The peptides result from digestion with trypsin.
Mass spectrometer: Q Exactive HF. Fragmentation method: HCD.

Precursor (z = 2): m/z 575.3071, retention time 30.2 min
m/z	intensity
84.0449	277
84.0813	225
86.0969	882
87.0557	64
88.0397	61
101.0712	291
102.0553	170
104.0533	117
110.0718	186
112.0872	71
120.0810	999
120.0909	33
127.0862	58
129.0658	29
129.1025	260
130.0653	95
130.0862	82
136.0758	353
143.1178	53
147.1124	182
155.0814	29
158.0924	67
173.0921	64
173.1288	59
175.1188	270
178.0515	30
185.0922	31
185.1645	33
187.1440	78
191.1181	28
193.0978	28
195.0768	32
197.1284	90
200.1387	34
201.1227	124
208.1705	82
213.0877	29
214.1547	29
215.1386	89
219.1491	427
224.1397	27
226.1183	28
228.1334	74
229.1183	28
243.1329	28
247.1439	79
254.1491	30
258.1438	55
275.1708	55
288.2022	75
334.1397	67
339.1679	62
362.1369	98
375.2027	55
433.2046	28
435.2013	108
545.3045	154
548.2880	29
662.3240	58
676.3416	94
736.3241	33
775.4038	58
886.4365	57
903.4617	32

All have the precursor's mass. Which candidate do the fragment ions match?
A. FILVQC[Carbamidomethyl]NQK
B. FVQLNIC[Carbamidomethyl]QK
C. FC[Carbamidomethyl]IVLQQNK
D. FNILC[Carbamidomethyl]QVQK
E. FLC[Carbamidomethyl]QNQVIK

Option B: FVQLNIC[Carbamidomethyl]QK. How many b and y ions match? 2 for A, 9 for B, 1 for C, 5 for D and 1 for E.

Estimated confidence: secure, 99%
Interpreted peaks: 147.1124 -> y1 +K, 275.1708 -> y2 +Q, 435.2013 -> y3 +C[Carbamidomethyl], 548.2880 -> y4 +I, 662.3240 -> y5 +N, 775.4038 -> y6 +L, 903.4617 -> y7 +Q, 247.1439 -> b2 +FV, 375.2027 -> b3 +Q, 129.1025 -> y1-18, 130.0862 -> y1-17, 258.1438 -> y2-17, 886.4365 -> y7-17, 219.1491 -> a2, 200.1387 -> int(VQ-28), 228.1334 -> int(VQ), 84.0449 -> imm. Q-17, 84.0813 -> imm. K-17, 86.0969 -> imm. L/I, 87.0557 -> imm. N, 101.0712 -> imm. Q, 120.0810 -> imm. F